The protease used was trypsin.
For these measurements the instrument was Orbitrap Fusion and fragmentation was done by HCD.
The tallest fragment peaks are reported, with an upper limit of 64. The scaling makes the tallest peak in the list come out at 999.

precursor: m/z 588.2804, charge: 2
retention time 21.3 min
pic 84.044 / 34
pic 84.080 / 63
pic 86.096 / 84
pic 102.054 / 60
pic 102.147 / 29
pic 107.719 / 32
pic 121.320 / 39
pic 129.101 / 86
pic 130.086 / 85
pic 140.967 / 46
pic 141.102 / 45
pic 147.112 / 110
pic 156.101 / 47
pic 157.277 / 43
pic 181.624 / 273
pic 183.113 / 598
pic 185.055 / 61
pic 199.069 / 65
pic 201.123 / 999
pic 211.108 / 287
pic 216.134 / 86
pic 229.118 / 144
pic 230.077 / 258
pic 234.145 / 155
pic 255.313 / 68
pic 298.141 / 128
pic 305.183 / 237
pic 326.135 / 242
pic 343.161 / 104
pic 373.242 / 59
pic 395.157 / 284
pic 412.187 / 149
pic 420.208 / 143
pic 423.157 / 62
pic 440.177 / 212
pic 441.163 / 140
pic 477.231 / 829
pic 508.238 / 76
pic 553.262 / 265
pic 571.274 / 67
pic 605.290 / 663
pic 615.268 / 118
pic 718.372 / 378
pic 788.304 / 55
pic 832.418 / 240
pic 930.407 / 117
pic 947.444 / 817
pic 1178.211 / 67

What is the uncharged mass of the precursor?
M = (m/z − 1.00728) × 2 = 1174.546 Da.

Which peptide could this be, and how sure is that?
EVDNLQGDASK
Assignment confidence: very strong
Competing matches: none

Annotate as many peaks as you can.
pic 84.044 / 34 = E-H2O immonium
pic 84.080 / 63 = K-NH3 immonium
pic 86.096 / 84 = L/I immonium
pic 102.054 / 60 = a1+
pic 102.147 / 29 = ?
pic 107.719 / 32 = ?
pic 121.320 / 39 = ?
pic 129.101 / 86 = y1-H2O+
pic 130.086 / 85 = y1-NH3+
pic 140.967 / 46 = ?
pic 141.102 / 45 = ?
pic 147.112 / 110 = y1+
pic 156.101 / 47 = ?
pic 157.277 / 43 = ?
pic 181.624 / 273 = ?
pic 183.113 / 598 = ?
pic 185.055 / 61 = ?
pic 199.069 / 65 = ?
pic 201.123 / 999 = a2+
pic 211.108 / 287 = b2-H2O+
pic 216.134 / 86 = y2-H2O+
pic 229.118 / 144 = b2+
pic 230.077 / 258 = int. DN
pic 234.145 / 155 = y2+
pic 255.313 / 68 = ?
pic 298.141 / 128 = ?
pic 305.183 / 237 = y3+
pic 326.135 / 242 = b3-H2O+
pic 343.161 / 104 = int. DNL
pic 373.242 / 59 = ?
pic 395.157 / 284 = ?
pic 412.187 / 149 = ?
pic 420.208 / 143 = y4+
pic 423.157 / 62 = ?
pic 440.177 / 212 = b4-H2O+
pic 441.163 / 140 = b4-NH3+
pic 477.231 / 829 = y5+
pic 508.238 / 76 = ?
pic 553.262 / 265 = b5-H2O+
pic 571.274 / 67 = b5+
pic 605.290 / 663 = y6+
pic 615.268 / 118 = ?
pic 718.372 / 378 = y7+
pic 788.304 / 55 = ?
pic 832.418 / 240 = y8+
pic 930.407 / 117 = y9-NH3+
pic 947.444 / 817 = y9+
pic 1178.211 / 67 = ?